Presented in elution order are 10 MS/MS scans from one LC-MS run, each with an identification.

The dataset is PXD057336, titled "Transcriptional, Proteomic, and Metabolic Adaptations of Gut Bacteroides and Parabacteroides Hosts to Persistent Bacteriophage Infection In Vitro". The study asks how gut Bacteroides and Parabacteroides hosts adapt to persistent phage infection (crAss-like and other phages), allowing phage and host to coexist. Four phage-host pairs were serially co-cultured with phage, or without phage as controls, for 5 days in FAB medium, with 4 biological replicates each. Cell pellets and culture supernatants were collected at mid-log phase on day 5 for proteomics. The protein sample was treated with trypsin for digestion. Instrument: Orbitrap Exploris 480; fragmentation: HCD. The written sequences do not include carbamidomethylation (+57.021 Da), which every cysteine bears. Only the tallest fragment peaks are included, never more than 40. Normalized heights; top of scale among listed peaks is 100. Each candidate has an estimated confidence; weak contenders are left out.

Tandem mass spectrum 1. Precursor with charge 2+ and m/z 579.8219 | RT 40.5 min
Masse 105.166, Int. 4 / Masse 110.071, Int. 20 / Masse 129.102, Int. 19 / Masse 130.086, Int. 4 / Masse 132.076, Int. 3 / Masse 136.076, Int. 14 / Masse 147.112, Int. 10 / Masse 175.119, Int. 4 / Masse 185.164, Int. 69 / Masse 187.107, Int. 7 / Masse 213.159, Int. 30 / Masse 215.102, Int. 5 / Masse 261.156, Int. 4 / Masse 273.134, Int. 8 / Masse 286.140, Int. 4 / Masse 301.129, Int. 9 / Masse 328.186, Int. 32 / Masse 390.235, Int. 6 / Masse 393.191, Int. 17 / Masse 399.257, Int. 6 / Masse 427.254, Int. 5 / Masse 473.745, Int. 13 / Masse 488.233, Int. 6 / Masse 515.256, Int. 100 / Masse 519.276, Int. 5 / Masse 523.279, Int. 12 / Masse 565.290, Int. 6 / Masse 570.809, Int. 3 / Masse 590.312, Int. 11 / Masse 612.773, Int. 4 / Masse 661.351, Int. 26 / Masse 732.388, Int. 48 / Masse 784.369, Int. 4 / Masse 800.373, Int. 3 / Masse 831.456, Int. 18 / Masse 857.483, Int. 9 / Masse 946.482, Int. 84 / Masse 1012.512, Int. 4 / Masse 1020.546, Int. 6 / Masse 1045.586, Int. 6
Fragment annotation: 129.102 = y1-H2O, 130.086 = y1-NH3, 147.112 = y1, 185.164 = a2, 187.107 = internal VD-CO, 213.159 = b2, 215.102 = internal VD, 286.140 = internal DVA, 328.186 = b3, 390.235 = y3, 399.257 = a4, 427.254 = b4, 473.745 = y9++, 519.276 = y4, 523.279 = y10++, 590.312 = y5, 661.351 = y6, 732.388 = y7, 831.456 = y8, 946.482 = y9
Proposed peptide: LVDVAAAEKDK
Estimated confidence: secure
Modified residues: none
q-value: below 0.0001

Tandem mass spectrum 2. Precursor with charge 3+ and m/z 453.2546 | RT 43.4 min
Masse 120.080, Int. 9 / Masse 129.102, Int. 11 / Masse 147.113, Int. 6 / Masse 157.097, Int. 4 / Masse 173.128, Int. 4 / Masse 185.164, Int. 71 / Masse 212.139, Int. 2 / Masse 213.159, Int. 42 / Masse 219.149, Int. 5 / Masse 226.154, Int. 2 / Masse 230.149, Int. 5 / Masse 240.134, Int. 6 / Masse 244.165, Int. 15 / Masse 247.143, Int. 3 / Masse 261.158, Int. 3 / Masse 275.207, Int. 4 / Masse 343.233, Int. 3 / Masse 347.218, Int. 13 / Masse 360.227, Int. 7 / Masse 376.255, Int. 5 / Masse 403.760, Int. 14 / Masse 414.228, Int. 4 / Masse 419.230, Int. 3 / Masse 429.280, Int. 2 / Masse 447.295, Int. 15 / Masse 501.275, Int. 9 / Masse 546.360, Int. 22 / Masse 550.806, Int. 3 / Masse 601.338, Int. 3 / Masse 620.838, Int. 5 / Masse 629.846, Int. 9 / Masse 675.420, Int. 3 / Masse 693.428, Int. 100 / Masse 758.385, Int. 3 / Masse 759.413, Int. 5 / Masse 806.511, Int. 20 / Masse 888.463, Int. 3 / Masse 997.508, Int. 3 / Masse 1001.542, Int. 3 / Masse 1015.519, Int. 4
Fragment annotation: 129.102 = a2, 147.113 = y1, 157.097 = b2, 226.154 = y2-H2O, 230.149 = a3, 240.134 = b3-H2O, 244.165 = y2, 343.233 = y3, 501.275 = y8++, 550.806 = y9++, 601.338 = y10++, 620.838 = y11-H2O++, 629.846 = y11++, 759.413 = y6, 888.463 = y7, 997.508 = b9-H2O, 1001.542 = y8, 1015.519 = b9
Proposed peptide: VGTVLECQKVPK
Estimated confidence: secure
Modified residues: only the fixed ones
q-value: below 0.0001
Organism: Bacteroides intestinalis
Another precursor seems to contribute: VLFVATKK/2 at m/z 453.29, with 213.159 = b2, 275.207 = y2, 360.227 = b3, 376.255 = y3, 447.295 = y4, 546.360 = y5, 693.428 = y6, 806.511 = y7

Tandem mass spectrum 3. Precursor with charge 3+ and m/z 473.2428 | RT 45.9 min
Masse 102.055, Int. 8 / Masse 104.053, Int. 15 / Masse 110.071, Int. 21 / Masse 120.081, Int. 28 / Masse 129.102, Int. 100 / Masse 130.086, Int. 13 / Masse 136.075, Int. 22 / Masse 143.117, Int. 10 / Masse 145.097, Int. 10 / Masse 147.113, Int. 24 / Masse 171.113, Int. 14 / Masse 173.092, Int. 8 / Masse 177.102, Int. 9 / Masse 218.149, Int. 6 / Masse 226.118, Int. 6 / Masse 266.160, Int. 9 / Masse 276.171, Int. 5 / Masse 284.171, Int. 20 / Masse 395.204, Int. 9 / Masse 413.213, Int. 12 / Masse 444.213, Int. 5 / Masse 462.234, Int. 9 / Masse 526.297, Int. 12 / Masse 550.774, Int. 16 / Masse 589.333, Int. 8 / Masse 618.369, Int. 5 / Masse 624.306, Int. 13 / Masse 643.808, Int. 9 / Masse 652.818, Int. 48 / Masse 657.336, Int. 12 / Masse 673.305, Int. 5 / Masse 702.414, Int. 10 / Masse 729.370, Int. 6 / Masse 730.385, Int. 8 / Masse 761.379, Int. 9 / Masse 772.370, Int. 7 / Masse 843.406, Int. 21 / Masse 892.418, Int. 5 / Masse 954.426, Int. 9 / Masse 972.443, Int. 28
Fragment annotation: 102.055 = immonium E, 104.053 = immonium M, 110.071 = immonium H, 120.081 = immonium F, 129.102 = y1-H2O, 130.086 = y1-NH3, 143.117 = a2, 147.113 = y1, 171.113 = b2, 266.160 = y2-H2O, 276.171 = internal FK, 284.171 = y2, 395.204 = y3-H2O, 413.213 = y3, 462.234 = internal GFKE, 526.297 = y4, 550.774 = y9++, 624.306 = y10++, 643.808 = y11-H2O++, 652.818 = y11++, 657.336 = y5, 761.379 = b7, 843.406 = y7, 892.418 = b8, 954.426 = y8-H2O, 972.443 = y8
Proposed peptide: LGFKEGEMIEHK
Estimated confidence: secure
Modified residues: none
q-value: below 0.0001
Organism: Bacteroides intestinalis

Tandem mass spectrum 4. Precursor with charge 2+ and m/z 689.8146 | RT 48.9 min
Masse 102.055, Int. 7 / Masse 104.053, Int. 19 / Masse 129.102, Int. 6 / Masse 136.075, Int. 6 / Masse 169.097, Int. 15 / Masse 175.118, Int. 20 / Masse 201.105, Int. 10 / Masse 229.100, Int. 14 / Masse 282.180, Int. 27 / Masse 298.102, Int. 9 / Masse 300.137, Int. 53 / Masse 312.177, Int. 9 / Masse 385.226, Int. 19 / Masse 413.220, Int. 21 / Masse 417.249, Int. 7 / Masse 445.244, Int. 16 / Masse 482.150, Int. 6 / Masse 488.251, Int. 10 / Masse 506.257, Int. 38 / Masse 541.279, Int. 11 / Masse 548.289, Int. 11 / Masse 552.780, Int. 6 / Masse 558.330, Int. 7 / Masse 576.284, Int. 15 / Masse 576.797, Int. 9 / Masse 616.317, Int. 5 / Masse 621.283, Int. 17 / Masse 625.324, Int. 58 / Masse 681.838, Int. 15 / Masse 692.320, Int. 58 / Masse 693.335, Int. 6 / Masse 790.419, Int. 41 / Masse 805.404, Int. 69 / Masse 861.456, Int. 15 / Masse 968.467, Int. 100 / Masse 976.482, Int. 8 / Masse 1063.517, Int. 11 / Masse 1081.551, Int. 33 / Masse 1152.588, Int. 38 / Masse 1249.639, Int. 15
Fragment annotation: 102.055 = a1, 136.075 = immonium Y, 175.118 = y1, 298.102 = b3-H2O, 790.419 = y6, 861.456 = y7, 976.482 = y8, 1063.517 = y9
Proposed peptide: EGESDAPNQYLR
Estimated confidence: probable
Modified residues: none
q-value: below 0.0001

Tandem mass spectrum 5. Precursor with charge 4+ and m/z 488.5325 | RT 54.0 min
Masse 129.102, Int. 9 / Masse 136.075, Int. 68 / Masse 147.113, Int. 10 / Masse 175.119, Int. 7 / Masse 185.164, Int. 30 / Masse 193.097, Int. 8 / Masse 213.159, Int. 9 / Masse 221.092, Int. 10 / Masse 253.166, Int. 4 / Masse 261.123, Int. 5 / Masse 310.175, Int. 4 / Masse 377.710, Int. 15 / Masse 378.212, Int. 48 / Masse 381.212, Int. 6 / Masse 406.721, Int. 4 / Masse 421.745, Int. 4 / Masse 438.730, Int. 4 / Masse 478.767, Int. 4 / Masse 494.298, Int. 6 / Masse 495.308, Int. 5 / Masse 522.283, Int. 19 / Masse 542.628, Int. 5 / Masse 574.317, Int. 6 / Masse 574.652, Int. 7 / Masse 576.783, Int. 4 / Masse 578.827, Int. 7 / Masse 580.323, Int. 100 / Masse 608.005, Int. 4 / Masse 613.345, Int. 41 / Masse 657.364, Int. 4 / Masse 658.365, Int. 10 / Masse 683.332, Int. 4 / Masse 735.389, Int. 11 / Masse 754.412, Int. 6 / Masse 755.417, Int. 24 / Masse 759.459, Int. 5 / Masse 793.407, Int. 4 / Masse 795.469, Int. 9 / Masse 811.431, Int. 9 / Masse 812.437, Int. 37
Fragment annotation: 175.119 = y1, 185.164 = a2, 213.159 = b2, 421.745 = y7++, 478.767 = y8++, 522.283 = y9++, 542.628 = y14+++, 578.827 = y10++, 580.323 = y15+++, 613.345 = y16+++, 735.389 = y13++, 795.469 = b7
Proposed peptide: LVLRPSEISNSPEVVRR
Estimated confidence: secure
Modified residues: none
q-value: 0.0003
Another precursor seems to contribute: YGPYIAYK/2 at m/z 487.75, with 147.113 = y1, 221.092 = b2, 310.175 = y2, 381.212 = y3, 494.298 = y4, 657.364 = y5, 754.412 = y6, 811.431 = y7

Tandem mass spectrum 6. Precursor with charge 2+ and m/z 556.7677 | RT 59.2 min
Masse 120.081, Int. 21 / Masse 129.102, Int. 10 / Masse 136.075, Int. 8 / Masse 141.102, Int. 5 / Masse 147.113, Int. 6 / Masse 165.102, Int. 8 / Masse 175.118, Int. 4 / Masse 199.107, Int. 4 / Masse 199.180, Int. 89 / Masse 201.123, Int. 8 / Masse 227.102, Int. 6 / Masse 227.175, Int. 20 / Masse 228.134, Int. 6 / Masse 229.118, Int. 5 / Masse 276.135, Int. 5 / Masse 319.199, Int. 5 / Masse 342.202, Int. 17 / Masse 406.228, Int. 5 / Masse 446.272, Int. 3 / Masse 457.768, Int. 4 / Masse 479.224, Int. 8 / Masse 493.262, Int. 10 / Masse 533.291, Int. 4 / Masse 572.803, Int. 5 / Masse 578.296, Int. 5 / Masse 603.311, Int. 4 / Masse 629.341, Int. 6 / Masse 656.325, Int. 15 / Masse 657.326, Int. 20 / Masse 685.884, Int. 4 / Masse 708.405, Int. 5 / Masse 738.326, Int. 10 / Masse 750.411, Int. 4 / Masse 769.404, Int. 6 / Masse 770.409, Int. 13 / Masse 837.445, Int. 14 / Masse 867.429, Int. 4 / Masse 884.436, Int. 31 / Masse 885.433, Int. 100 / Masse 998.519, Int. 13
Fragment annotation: 120.081 = immonium F, 129.102 = y1-H2O, 147.113 = y1, 228.134 = b3, 479.224 = y5, 578.296 = y6, 738.326 = y7
Proposed peptide: AGVFCVGMGSK
Estimated confidence: probable
Modified residues: only the fixed ones
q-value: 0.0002
Another precursor seems to contribute: LIDIYSSTAK/2 at m/z 555.80, with 227.175 = b2, 319.199 = y3, 342.202 = b3, 406.228 = y4, 493.262 = y5, 656.325 = y6, 769.404 = y7, 884.436 = y8

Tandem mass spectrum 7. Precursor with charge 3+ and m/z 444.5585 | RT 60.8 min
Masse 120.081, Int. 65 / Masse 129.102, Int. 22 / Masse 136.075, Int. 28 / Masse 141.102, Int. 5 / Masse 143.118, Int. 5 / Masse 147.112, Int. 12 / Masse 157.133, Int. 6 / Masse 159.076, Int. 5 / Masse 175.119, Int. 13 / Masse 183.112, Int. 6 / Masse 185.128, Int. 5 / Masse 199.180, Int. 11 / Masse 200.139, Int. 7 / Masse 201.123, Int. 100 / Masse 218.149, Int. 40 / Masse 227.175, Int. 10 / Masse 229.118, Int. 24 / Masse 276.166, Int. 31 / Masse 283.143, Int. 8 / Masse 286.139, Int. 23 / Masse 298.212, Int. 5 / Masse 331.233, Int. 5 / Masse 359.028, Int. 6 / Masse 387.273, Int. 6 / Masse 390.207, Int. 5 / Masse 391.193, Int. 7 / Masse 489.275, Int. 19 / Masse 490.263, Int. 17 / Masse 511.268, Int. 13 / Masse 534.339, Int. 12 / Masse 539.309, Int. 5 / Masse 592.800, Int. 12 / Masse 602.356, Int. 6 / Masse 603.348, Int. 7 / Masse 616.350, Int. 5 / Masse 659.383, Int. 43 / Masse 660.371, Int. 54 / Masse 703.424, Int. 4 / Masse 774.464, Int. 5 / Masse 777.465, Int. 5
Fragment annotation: 120.081 = immonium F, 136.075 = immonium Y, 175.119 = y1, 283.143 = a2, 387.273 = y3, 511.268 = y8++, 534.339 = y4, 592.800 = y9++, 777.465 = y6
Proposed peptide: FYDEDKFIVR
Estimated confidence: secure
Modified residues: none
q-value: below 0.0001

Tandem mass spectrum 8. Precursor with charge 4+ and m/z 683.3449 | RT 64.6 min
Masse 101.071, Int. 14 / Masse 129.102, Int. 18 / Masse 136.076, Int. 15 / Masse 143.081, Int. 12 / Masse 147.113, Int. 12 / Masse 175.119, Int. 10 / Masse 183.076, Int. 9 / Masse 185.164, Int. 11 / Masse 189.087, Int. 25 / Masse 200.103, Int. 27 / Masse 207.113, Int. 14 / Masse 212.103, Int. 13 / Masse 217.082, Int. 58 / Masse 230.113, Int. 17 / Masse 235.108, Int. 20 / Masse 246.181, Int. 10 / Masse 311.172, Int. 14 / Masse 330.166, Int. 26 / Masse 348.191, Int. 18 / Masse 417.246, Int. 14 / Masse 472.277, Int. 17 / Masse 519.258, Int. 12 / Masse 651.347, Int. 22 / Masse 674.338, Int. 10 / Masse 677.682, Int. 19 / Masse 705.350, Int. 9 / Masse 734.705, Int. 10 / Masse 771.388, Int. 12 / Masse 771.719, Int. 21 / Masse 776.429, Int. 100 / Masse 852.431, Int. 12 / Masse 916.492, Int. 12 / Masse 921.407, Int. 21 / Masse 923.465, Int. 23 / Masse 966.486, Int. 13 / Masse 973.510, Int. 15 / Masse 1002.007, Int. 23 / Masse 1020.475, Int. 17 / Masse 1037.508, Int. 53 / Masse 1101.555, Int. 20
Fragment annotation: 101.071 = immonium Q, 129.102 = y1-H2O, 147.113 = y1, 189.087 = a2, 217.082 = b2, 246.181 = y2, 330.166 = b3, 472.277 = y4, 734.705 = y20+++, 852.431 = y15++, 916.492 = y8, 966.486 = y17++, 1002.007 = y18++, 1101.555 = y20++
Proposed peptide: SELAQAQADLANCKNSLANMKPEVK
Estimated confidence: probable
Modified residues: only the fixed ones
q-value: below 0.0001
Organism: Bacteroides intestinalis

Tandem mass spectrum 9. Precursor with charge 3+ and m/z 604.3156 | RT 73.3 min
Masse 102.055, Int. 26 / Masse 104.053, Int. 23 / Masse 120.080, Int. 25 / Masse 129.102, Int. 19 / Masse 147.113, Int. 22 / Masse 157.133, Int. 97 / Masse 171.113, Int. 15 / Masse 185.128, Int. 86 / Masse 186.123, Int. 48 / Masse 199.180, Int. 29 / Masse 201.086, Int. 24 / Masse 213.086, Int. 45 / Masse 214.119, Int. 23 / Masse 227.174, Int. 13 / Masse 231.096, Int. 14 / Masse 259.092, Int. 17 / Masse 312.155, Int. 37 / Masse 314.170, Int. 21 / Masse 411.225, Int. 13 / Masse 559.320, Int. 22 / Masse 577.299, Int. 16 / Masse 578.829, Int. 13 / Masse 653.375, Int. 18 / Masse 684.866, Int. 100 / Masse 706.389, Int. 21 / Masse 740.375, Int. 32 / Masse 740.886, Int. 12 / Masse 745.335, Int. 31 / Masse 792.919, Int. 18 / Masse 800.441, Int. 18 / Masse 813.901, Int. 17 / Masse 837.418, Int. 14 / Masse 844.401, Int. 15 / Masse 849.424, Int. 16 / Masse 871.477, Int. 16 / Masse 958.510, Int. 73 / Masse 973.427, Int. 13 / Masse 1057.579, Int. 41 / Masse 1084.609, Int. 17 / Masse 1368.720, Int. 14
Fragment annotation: 102.055 = immonium E, 120.080 = immonium F, 129.102 = y1-H2O, 147.113 = y1, 157.133 = a2, 185.128 = b2, 201.086 = internal AE, 213.086 = internal PD, 231.096 = internal EE-CO, 259.092 = internal EE, 312.155 = internal PDV, 314.170 = b3, 411.225 = internal PDVV, 578.829 = y10++, 653.375 = y5, 684.866 = y12++, 740.375 = y13-H2O++, 800.441 = y6, 813.901 = y14++, 849.424 = y15++, 871.477 = y7, 958.510 = y8, 1057.579 = y9, 1368.720 = y12
Proposed peptide: LAEEPDVVSAFHQLQK
Estimated confidence: secure
Modified residues: none
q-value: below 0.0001
Another precursor seems to contribute: KGESEDVVEMFGNQLK/3 at m/z 603.96, with 186.123 = b2, 559.320 = y5, 706.389 = y6, 745.335 = b7, 844.401 = b8

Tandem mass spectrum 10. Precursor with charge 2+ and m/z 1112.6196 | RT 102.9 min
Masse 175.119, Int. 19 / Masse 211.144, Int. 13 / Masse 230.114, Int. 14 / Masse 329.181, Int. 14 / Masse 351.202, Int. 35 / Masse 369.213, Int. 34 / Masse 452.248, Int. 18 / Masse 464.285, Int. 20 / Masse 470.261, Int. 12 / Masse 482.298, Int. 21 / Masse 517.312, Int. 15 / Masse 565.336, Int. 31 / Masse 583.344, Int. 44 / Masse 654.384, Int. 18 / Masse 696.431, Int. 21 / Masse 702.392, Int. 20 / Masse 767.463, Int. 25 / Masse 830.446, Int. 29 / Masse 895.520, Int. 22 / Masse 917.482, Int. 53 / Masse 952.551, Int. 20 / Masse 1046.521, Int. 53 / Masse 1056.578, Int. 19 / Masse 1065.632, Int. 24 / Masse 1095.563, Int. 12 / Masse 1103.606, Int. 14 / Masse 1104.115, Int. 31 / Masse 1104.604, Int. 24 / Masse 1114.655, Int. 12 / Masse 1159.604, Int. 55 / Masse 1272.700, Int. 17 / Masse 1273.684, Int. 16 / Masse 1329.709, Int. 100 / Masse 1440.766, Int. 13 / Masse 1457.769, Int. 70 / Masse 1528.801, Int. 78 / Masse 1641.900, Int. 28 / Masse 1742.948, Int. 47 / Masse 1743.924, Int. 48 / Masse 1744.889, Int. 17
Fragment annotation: 175.119 = y1, 211.144 = b2, 351.202 = b4-H2O, 369.213 = b4, 464.285 = b5-H2O, 470.261 = internal PASIT, 482.298 = b5, 517.312 = y5, 565.336 = b6-H2O, 583.344 = b6, 696.431 = b7, 702.392 = y7, 767.463 = b8, 830.446 = y9, 895.520 = b9, 917.482 = y10, 952.551 = b10, 1046.521 = y11, 1065.632 = b11, 1103.606 = prec-H2O++, 1104.115 = prec-NH3++, 1159.604 = y12, 1272.700 = y13, 1329.709 = y14, 1440.766 = y15-NH3, 1457.769 = y15, 1528.801 = y16, 1641.900 = y17, 1742.948 = y18
Proposed peptide: IPASITLAQGLLESGAGQSALAR
Estimated confidence: secure
Modified residues: none
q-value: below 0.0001